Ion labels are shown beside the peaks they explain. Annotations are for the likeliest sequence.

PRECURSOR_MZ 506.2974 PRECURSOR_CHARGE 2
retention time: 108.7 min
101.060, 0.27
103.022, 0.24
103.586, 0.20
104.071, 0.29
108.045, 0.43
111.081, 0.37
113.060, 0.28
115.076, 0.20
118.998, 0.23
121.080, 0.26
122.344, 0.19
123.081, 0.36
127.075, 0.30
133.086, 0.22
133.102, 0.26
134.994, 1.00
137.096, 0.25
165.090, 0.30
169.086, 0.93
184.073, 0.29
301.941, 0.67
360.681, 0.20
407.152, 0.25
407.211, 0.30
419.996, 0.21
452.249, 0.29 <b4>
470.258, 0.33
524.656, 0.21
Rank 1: [Gln->pyro-Glu]-QINIQLATK, 60%
Neutral mass: 1010.580 Da

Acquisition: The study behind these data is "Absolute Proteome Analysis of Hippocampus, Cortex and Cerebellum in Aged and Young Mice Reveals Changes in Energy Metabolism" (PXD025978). The sample was obtained from Mus musculus. The sample was digested using trypsin. The peptide ions were fragmented by HCD; the mass spectrometer was Q Exactive HF.